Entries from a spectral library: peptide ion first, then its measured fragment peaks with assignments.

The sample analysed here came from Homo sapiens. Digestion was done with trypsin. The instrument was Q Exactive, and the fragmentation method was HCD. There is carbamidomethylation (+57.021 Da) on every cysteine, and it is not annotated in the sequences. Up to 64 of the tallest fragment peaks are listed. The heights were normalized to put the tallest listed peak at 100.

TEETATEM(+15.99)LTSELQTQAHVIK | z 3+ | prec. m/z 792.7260
```text
{168.065, 14}
{175.119, 9}
{185.092, 19}
{185.128, 45}
{185.164, 9}
{199.180, 8}
{203.102, 100} = a_2
{213.086, 21} = b_2-H2O
{215.138, 11} = int. LT
{223.107, 19}
{226.119, 15}
{227.175, 7}
{231.097, 82} = b_2
{241.082, 8} = int. EE-H2O
{243.134, 9} = int. EL
{244.129, 15}
{251.101, 14}
{254.149, 11}
{259.094, 12} = int. EE
{260.196, 13} = y_2
{261.126, 9} = int. M(+15.99)L
{261.155, 27}
{272.159, 11}
{277.085, 8} = int. EM(+15.99)
{284.123, 9}
{304.128, 7}
{314.133, 7}
{342.128, 10} = b_3-H2O
{344.119, 7}
{360.140, 13} = b_3
{367.159, 12}
{372.185, 9}
{378.132, 9} = int. TEM(+15.99)
{385.170, 8}
{390.199, 9}
{496.203, 8}
{496.321, 17} = y_4
{503.280, 11}
{514.210, 8} = b_5-H2O
{567.360, 12} = y_5
{618.307, 10}
{706.374, 10}
{732.351, 11}
{778.416, 7}
{794.414, 13}
{796.464, 27} = y_7
{846.391, 21}
{890.486, 9}
{907.492, 13} = y_8-NH3
{917.428, 22}
{924.525, 21} = y_8
{960.484, 7}
{1018.551, 8}
{1037.609, 21} = y_9
{1046.474, 16}
{1060.551, 10}
{1089.586, 10}
{1166.651, 15} = y_10
{1175.515, 21}
{1209.628, 7}
{1253.685, 29} = y_11
{1288.623, 12}
{1354.736, 27} = y_12
{1360.640, 7}
```
Conf.: 99%

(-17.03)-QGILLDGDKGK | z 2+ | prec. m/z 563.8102
```text
{84.045, 8} = a_1
{84.081, 15} = immonium K-NH3
{86.097, 100} = immonium L/I
{87.056, 3}
{89.060, 3}
{101.071, 4} = immonium Q
{102.055, 9}
{110.071, 10}
{112.087, 2}
{116.071, 2}
{120.081, 12}
{129.066, 2}
{129.102, 31} = y_1-H2O
{130.086, 5} = y_1-NH3
{133.060, 3}
{133.086, 3}
{136.076, 11}
{141.066, 3} = a_2
{141.102, 2}
{143.118, 3}
{147.113, 8} = y_1
{158.092, 3}
{159.076, 5}
{159.091, 3}
{169.133, 4}
{171.112, 2}
{173.128, 3}
{175.119, 23}
{183.112, 2}
{185.165, 3}
{187.071, 3}
{187.143, 2}
{197.128, 10}
{199.180, 5}
{201.123, 4}
{204.134, 4} = y_2
{210.025, 2}
{215.139, 24}
{225.123, 4}
{226.118, 3}
{227.175, 2}
{229.118, 3}
{233.164, 3}
{243.133, 4}
{254.149, 5} = a_3
{272.172, 3}
{274.187, 5}
{282.144, 3} = b_3
{308.160, 2}
{326.171, 3}
{332.229, 6} = y_3
{337.186, 3}
{367.234, 6} = a_4
{387.271, 6}
{395.229, 5} = b_4
{486.339, 8}
{504.277, 8} = y_5
{601.369, 10}
{612.332, 4}
{619.303, 12} = y_6
{730.409, 5}
{732.387, 11} = y_7
{787.429, 15}
{888.476, 14}
```
Conf.: 98%